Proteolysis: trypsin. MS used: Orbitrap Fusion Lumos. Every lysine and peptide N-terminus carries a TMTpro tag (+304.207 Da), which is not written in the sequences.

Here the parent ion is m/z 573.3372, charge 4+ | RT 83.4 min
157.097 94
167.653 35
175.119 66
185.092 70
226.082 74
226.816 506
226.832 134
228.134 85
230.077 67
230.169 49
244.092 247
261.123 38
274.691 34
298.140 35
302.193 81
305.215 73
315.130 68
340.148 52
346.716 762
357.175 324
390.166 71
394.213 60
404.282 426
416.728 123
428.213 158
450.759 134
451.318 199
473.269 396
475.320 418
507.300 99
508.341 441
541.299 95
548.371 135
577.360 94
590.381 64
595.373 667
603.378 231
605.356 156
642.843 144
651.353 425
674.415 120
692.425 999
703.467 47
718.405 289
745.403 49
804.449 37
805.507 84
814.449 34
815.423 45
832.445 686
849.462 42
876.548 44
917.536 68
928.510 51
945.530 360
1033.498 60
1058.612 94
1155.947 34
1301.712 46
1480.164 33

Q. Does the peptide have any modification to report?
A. None to report.

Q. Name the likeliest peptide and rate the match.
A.
  VAQDNIINELALPSGK [0.99]

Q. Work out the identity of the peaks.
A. internal PS-CO 157.097, internal PS 185.092, internal NI 228.134, internal DN 230.077, internal QD 244.092, cleaved tag 305.215, internal AQD 315.130, y4²⁺ 346.716, internal INE 357.175, b1 404.282, internal NELA 428.213, y1 451.318, b2 475.320, y2 508.341, y3-H2O 577.360, y3 595.373, b3 603.378, y4-H2O 674.415, y4 692.425, b4 718.405, a5 804.449, y5 805.507, b5-NH3 815.423, b5 832.445, y6 876.548, a6 917.536, b6-NH3 928.510, b6 945.530, b7 1058.612, b9 1301.712

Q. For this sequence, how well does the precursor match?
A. Theoretical m/z 573.3370; mass error +0.3 ppm.

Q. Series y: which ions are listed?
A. y1, y2, y3, y4, y5 and y6.